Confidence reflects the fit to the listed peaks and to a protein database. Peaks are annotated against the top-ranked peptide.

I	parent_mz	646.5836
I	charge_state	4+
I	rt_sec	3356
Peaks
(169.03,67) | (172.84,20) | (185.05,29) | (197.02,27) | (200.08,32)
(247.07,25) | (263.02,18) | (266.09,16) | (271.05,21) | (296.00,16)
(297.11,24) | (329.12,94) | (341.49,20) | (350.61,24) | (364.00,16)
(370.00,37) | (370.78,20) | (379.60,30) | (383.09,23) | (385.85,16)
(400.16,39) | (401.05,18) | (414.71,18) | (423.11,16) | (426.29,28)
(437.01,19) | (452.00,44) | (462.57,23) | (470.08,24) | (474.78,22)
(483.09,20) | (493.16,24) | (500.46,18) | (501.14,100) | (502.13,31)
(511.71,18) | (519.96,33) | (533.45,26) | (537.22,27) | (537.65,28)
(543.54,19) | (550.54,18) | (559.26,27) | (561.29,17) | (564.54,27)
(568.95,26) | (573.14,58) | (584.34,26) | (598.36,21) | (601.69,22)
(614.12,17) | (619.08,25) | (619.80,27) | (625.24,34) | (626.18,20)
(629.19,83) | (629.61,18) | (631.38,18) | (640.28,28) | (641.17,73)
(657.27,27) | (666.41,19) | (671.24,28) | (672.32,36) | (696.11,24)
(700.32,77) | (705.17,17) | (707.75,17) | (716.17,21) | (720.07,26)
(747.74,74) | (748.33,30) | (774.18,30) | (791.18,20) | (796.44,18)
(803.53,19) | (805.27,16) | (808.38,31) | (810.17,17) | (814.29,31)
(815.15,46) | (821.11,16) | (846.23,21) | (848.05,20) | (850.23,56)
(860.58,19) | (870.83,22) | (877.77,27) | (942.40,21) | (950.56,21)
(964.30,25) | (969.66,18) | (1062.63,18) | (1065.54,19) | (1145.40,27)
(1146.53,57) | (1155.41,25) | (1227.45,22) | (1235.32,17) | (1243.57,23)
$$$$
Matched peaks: 329.12: y_3 +GPR; 400.16: y_4 +A; 501.14: y_5 +T; 629.19: y_6 +Q; 700.32: y_7 +A; 350.61: y_7++; 814.29: y_8 +N; 942.40: y_9 +Q; 537.65: b_11++; 573.14: b_12++ +A; 383.09: y_4-NH3; 671.24: y_13++ or b_14++; 502.13: y_5 M+1
Peptide matches:
- SKKDTLTTAAGAPVADNQNAQTAGPR (confidence 99%)
Chemical formula: C106H179N35O40
Mass error: +0.2 ppm
Intensity explained: 22%
Protein: Catalase (katE1, Q0K737)
Protein's organism: Cupriavidus necator
Residues the ladder does not order: S1-G11, P13-N17, G24-R26

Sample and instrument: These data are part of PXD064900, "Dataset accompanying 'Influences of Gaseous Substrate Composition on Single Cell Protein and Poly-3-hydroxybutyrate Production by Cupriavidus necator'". Sample organism: Cupriavidus necator H16. Sample details: strain: H16 (ATCC 17699); material: cell pellet; medium: defined minimal medium DSM 55 modified. Enzymatic digestion was performed using trypsin. Data acquired on Orbitrap Fusion Lumos. MS2 resolution: low (0.5 m/z tolerance).